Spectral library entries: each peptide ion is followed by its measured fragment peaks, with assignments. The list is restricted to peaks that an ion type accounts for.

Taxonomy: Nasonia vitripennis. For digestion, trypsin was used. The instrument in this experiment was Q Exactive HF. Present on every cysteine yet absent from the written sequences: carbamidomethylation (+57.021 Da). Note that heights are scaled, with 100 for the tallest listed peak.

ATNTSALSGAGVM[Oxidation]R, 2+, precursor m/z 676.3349
145.098 11 a2
155.081 13 b2-H2O
173.092 16 b2
175.119 63 y1
216.097 33 int SGA
269.123 13 b3-H2O
287.134 12 b3
388.182 14 b4
414.248 7 y4-CH4SO
457.208 16 b5-H2O
478.244 20 y4
528.241 14 b6-H2O
549.280 12 y5
606.301 49 y6
629.337 48 y7-CH4SO
659.336 22 b7
693.333 100 y7
742.424 32 y8-CH4SO
806.419 66 y8
813.460 37 y9-CH4SO
877.451 50 y9
964.485 55 y10
1001.537 17 y11-CH4SO
1065.533 18 y11
Certainty: 99%

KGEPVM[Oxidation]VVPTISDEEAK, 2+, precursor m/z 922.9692
129.102 24 y1-H2O
130.086 9 y1-NH3
147.112 14 y1
200.139 3 y2-H2O
218.149 41 y2
297.154 4 b3-H2O
315.166 27 b3
329.179 10 y3-H2O
332.110 3 int SDE
344.162 12 int PVM[Oxidation]
346.179 3 int VM[Oxidation]V
347.191 12 y3
443.232 12 int PVM[Oxidation]V
458.221 3 y4-H2O
461.151 2 int SDEE
476.234 21 y4
483.289 4 a5
511.286 15 b5
542.299 10 int PVM[Oxidation]VV
591.265 4 y5
594.324 4 b6-CH4SO
658.319 3 b6
678.291 20 y6
693.388 9 b7-CH4SO
729.393 3 a7
757.394 15 b7
765.887 9 y14^2
792.463 20 b8-CH4SO
856.458 53 b8
890.966 96 parent-CH4SO^2
913.964 15 parent-H2O^2
914.458 19 parent-NH3^2
971.473 3 y9-H2O
989.475 100 y9
1054.564 3 b10
1088.545 34 y10
1167.650 15 b11
1187.613 13 y11
1334.658 10 y12
1369.695 11 b13
1466.762 9 y14-CH4SO
1467.778 9 y14-CH4SO 13C
1498.735 4 b14
1530.769 12 y14
1563.796 4 b15-CH4SO
1627.784 15 b15
Certainty: 99%

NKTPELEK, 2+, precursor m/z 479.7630
70.066 13 immonium P
84.045 9 immonium E-H2O
84.081 32 immonium K-NH3
86.097 19 immonium L/I
102.055 9 immonium E
129.102 100 y1-H2O
130.086 19 y1-NH3
147.112 50 y1
209.091 39 int PE-H2O
226.118 39 b2-NH3
227.101 4 int PE
243.145 44 b2
258.145 14 y2-H2O
276.155 9 y2
327.167 4 b3-NH3
340.188 4 int PEL
344.192 27 b3
349.688 3 y6-H2O^2
389.238 16 y3
422.742 11 y7^2
441.236 4 int TPEL
469.230 9 int PELE
470.755 34 parent-H2O^2
471.251 39 parent-NH3^2
615.334 82 y5
698.366 17 y6-H2O
716.383 62 y6
Certainty: 99%

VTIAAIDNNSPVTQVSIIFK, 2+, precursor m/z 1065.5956
147.113 20 y1
173.128 8 a2
183.113 11 b2-H2O
185.128 11 int IA
187.144 10 int TI-CO
201.123 24 b2
215.139 13 int TI
256.165 18 int IAA
286.176 21 int TIA
294.181 56 y2
296.197 56 b3-H2O
314.207 24 b3
357.211 37 int TIAA
367.236 11 b4-H2O
371.192 10 int AAID
385.245 35 b4
407.265 63 y3
426.237 7 int PVTQ
428.288 15 a5
438.271 65 b5-H2O
456.282 51 b5
520.349 16 y4
525.303 13 int PVTQV
551.356 20 b6-H2O
569.367 13 b6
607.382 62 y5
612.336 10 int PVTQVS
684.396 9 b7
706.452 27 y6
834.515 15 y7
895.459 7 b9-NH3
912.474 8 b9
935.558 35 y8
982.485 8 b10-NH3
999.512 12 b10
1131.679 100 y10
1218.710 51 y11
1332.758 23 y12
1429.777 8 y13-NH3
1446.795 31 y13
1544.803 18 y14-NH3
1561.825 82 y14
1657.877 11 y15-NH3
1674.909 34 y15
1728.923 8 y16-NH3
1745.944 22 y16
1816.974 7 y17
Certainty: 99%

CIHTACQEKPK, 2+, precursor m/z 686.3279
110.071 39 immonium H
129.102 36 y1-H2O
226.154 16 y2-H2O
239.113 15 int HT
244.166 100 y2
246.126 40 a2
411.180 43 b3
512.226 10 b4
540.765 32 y9-H2O^2
549.773 59 y9^2
677.322 32 parent-H2O^2
677.827 39 parent-H2O^2 13C
789.393 12 y6
860.427 17 y7
961.474 54 y8
1000.393 18 b8
1098.530 40 y9
1128.489 35 b9
Certainty: 99%